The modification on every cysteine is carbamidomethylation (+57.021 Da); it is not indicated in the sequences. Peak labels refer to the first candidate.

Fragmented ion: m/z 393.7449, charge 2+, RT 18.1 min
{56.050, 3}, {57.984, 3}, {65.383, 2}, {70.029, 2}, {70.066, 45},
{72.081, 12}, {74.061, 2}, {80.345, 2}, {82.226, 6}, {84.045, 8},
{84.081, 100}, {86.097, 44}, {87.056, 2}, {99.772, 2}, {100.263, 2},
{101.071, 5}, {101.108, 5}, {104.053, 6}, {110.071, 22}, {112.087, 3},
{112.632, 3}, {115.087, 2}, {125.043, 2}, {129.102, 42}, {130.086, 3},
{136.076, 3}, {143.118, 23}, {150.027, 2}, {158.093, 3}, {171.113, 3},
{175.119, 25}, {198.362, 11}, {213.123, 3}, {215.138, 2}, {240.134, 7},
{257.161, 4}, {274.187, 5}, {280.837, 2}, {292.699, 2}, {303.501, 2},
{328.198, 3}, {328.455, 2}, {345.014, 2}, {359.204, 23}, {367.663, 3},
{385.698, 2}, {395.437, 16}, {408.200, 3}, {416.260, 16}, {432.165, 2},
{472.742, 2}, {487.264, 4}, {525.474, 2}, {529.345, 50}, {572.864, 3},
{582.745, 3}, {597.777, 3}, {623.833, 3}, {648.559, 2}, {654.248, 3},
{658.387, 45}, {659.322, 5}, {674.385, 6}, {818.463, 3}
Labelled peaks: 72.081 -> immonium V, 84.045 -> immonium E-H2O, 84.081 -> immonium K-NH3, 86.097 -> immonium L/I, 101.108 -> a1, 112.087 -> immonium R-NH3, 158.093 -> y1-NH3, 175.119 -> y1, 213.123 -> b4-NH3²⁺, 240.134 -> b2-H2O, 257.161 -> y2-NH3, 274.187 -> y2, 328.198 -> y3-NH3, 416.260 -> y4, 529.345 -> y5, 658.387 -> y6
Interpretation: KELAAVR (near certain, 99%)
Modified residues: none; Monoisotopic mass: 785.4759 Da; Precursor mass error: -0.9 ppm; Matched intensity: 53%; Bond coverage: 5 of 6; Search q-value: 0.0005; Source protein: Large ribosomal subunit protein uL6 (G4VG38); Residues: 62-68; Organism: Schistosoma mansoni; Precursor neutral mass: 785.475 Da

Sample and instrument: Sample source (organism): Schistosoma mansoni. Conditions of this sample: material: esophageal fragment; time: adult, 45 days after mouse infection. The sample was digested using trypsin.